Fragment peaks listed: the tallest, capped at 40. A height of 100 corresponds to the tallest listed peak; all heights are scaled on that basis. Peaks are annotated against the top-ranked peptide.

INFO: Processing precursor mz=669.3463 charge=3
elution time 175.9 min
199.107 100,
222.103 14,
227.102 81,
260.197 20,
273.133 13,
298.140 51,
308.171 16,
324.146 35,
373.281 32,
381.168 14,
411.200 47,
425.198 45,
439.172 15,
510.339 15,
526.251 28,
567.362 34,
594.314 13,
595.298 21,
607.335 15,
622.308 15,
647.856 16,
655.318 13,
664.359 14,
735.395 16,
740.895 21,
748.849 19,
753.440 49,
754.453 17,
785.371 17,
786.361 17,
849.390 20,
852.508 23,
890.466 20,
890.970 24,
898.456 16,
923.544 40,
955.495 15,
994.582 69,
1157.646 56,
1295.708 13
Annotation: 199.107: a2 | 227.102: b2 | 260.197: y2 | 298.140: b3 | 308.171: GHL internal | 324.146: WH internal | 373.281: y3 | 381.168: WGH internal | 425.198: b7^2 | 439.172: DWH internal | 510.339: y4 | 526.251: b5 | 567.362: y5 | 647.856: y11^2 | 740.895: y12^2 | 748.849: b13^2 | 753.440: y6 | 849.390: b7 | 852.508: y7 | 890.466: y15^2 | 890.970: y15^2 isotope | 923.544: y8 | 994.582: y9 | 1157.646: y10
Putative peptide: PEAIDWHYAAVWGHLLK (99%)
Mods: none; Formula: C97H136N24O23; Monoisotopic mass: 2005.0210 Da; Share of listed intensity explained: 75%; Neutral mass: 2005.017 Da; Peptide ends: one end was not made by the enzyme; Stretches of unproven order: P1-E2, I4-D5, L16-K17

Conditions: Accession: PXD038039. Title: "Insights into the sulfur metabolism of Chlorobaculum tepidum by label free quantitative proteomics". Organism(s): Chlorobaculum tepidum TLS. The digestion used trypsin. Fragmented by HCD.